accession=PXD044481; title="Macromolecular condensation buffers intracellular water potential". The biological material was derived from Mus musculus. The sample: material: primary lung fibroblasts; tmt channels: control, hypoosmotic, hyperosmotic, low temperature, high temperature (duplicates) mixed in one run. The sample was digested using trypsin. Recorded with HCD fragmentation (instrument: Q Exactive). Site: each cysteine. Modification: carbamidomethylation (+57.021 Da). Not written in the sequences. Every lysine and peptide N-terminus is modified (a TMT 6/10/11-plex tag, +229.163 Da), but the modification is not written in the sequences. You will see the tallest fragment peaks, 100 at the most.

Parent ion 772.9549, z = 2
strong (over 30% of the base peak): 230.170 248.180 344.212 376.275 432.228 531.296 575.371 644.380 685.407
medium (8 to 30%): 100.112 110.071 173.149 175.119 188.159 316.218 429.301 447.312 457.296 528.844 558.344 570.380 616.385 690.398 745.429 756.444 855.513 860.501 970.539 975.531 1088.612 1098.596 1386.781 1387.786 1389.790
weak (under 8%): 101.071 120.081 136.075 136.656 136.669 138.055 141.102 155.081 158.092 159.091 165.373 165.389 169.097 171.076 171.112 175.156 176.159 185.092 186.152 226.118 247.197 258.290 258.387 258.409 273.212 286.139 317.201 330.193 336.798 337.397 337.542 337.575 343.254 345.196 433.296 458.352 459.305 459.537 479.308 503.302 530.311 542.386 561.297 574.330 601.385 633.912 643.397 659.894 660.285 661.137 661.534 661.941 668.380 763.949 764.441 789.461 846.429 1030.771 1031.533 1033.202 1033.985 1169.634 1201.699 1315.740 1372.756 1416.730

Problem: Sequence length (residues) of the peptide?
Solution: 10 residues long.

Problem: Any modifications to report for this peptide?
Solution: None to report.

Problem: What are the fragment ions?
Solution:
cleaved tag 230.170
b4 685.407
b1 344.212
y1 376.275
y3 575.371
b2 457.296
b7 970.539
y6 860.501
b5 756.444
b3 570.380
y2 447.312
y4 690.398
a2 429.301
y7 975.531
y3-NH3 558.344
a1 316.218
b6 855.513
y8 1088.612
b8 1098.596
imm. Q 101.071
y5 789.461
parent-NH3²⁺ 764.441
y9 1201.699
b9 1169.634
b4-NH3 668.380
int(DAV) 286.139
parent-H2O²⁺ 763.949
a3 542.386

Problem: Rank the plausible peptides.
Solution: NLLDAVDQAK
Confidence in the match: 99%